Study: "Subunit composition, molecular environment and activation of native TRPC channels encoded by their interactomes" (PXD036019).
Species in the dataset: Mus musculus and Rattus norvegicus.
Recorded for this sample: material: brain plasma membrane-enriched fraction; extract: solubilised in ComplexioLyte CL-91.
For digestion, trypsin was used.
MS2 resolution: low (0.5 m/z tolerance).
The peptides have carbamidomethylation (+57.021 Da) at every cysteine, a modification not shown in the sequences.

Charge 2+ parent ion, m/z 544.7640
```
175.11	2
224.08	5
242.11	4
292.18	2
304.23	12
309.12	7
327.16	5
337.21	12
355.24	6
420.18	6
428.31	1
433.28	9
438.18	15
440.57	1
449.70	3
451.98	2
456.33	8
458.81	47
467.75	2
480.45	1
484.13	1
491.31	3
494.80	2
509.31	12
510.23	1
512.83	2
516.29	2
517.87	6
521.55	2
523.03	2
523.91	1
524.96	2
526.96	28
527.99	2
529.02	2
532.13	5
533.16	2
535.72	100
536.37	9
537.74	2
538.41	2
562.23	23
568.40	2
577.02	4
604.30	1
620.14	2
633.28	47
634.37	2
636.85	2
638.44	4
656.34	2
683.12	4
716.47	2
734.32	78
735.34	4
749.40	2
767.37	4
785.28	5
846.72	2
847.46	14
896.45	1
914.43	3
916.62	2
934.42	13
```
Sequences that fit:
* GPSLTAEEER (prob. 99%)
Modifications: none | Calculated mass: 1087.5146 Da | Precursor error: -1.0 ppm | Explained intensity: 77% | Bonds covered: 8 of 9 | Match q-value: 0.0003 | Order not fixed by the main ion series: G1-P2
Identified fragments:
```
175.11	2 "?"
224.08	5 "b3-H2O"
242.11	4 "b3"
292.18	2 "?"
304.23	12 "y2"
309.12	7 "?"
327.16	5 "a4"
337.21	12 "b4-H2O"
355.24	6 "b4"
420.18	6 "?"
428.31	1 "?"
433.28	9 "y3"
438.18	15 "b5-H2O"
440.57	1 "?"
449.70	3 "?"
451.98	2 "?"
456.33	8 "b5"
458.81	47 "y8-H2O++"
467.75	2 "?"
480.45	1 "?"
484.13	1 "?"
491.31	3 "?"
494.80	2 "?"
509.31	12 "b6-H2O"
510.23	1 "b6-H2O 13C"
512.83	2 "?"
516.29	2 "?"
517.87	6 "?"
521.55	2 "?"
523.03	2 "?"
523.91	1 "?"
524.96	2 "?"
526.96	28 "?"
527.99	2 "?"
529.02	2 "?"
532.13	5 "?"
533.16	2 "?"
535.72	100 "precursor-H2O++"
536.37	9 "?"
537.74	2 "?"
538.41	2 "?"
562.23	23 "y4"
568.40	2 "?"
577.02	4 "?"
604.30	1 "?"
620.14	2 "?"
633.28	47 "y5"
634.37	2 "y5 13C"
636.85	2 "?"
638.44	4 "b7-H2O"
656.34	2 "?"
683.12	4 "?"
716.47	2 "?"
734.32	78 "y6"
735.34	4 "y6 13C"
749.40	2 "?"
767.37	4 "b8-H2O"
785.28	5 "b8"
846.72	2 "?"
847.46	14 "y7"
896.45	1 "?"
914.43	3 "b9"
916.62	2 "?"
934.42	13 "y8"
```